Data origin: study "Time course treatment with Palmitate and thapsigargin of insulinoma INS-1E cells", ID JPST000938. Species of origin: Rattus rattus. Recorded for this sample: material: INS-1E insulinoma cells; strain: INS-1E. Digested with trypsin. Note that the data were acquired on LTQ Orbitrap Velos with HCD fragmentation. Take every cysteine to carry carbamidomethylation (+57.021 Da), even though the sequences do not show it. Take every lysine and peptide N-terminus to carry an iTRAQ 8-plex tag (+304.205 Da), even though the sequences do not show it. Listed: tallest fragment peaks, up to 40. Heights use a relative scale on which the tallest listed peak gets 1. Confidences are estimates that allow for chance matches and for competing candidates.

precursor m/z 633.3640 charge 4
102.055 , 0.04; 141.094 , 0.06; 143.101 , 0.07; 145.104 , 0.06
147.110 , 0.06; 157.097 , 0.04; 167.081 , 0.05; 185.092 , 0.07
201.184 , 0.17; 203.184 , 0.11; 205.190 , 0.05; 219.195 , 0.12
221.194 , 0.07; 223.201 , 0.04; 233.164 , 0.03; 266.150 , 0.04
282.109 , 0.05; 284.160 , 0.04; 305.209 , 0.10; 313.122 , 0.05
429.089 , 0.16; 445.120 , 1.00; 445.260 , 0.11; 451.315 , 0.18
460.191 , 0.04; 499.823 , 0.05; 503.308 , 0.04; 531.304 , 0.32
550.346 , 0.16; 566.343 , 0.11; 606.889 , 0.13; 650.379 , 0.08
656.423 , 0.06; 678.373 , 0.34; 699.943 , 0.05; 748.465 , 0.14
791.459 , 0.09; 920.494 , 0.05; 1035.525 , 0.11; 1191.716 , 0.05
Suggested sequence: PEFLEDPSVLTKDK - 90%
Cleavages seen: 12 of 13 | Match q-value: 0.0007 | Source protein: Lamina-associated polypeptide 2, isoform beta (Tmpo, Q62733) | Neutral mass: 2529.427 Da | Order taken from the database: P1-E2
Marked peaks: immonium E at 102.06 | int PS-CO at 157.10 | int PS-H2O at 167.08 | int PS at 185.09 | int PSV-H2O at 266.15 | int PSV at 284.16 | whole tag at 305.21 | y1 at 451.32 | y3^2+ at 499.82 | a2 at 503.31 | b2 at 531.30 | y4^2+ at 550.35 | y2 at 566.34 | y5^2+ at 606.89 | a3 at 650.38 | y6^2+ at 656.42 | b3 at 678.37 | y7^2+ at 699.94 | y8^2+ at 748.47 | b4 at 791.46 | b5 at 920.49 | b6 at 1035.53